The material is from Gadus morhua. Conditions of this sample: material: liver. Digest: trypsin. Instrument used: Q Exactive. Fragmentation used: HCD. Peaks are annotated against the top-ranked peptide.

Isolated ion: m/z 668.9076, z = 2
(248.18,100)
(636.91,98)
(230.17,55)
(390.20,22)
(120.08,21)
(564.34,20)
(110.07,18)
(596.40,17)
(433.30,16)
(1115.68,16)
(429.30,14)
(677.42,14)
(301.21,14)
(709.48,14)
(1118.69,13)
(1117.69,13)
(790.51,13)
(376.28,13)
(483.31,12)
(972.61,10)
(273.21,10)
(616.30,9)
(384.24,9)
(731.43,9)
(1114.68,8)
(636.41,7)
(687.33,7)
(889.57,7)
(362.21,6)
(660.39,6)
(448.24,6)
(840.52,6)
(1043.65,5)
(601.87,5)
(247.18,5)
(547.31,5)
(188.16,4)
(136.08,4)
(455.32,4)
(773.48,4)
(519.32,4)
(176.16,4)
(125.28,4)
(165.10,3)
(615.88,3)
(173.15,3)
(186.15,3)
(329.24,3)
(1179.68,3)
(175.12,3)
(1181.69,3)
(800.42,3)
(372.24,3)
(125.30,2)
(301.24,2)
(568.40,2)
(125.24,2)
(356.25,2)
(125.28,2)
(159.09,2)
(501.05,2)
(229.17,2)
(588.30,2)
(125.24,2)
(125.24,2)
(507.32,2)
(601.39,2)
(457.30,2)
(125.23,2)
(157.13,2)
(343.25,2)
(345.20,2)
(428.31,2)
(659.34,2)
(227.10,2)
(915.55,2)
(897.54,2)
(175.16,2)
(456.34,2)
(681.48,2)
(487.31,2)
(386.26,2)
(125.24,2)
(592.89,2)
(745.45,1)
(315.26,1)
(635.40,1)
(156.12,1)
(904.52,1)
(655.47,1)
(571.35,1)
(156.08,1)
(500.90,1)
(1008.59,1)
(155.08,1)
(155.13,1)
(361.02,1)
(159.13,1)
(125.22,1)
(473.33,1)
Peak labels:
* 230.17 = whole tag
* 273.21 = a1
* 301.21 = b1
* 376.28 = y1
* 384.24 = b2-CH4SO
* 433.30 = y2
* 448.24 = b2
* 483.31 = b3-CH4SO
* 519.32 = a3
* 547.31 = b3
* 564.34 = y3
* 596.40 = b4-CH4SO
* 636.91 = p-CH4SO^2
* 660.39 = b4
* 677.42 = y4
* 709.48 = b5-CH4SO
* 773.48 = b5
* 790.51 = y5
* 840.52 = b6-CH4SO
* 889.57 = y6
* 897.54 = b7-CH4SO
* 904.52 = b6
* 972.61 = y7-CH4SO
Leading candidate: [+229.1629]-AM[+15.9949]VLIMGK[+229.1629]
Estimated probability: 99%
Elemental formula: C54[13C]8H111N11[15N]2O14S2
Calculated monoisotopic mass: 1335.8024 Da
Precursor error: -1.3 ppm
Matched intensity: 47%
Bonds covered: 7 of 7
Taxon: Gadus morhua
Residues whose order the peaks leave open: none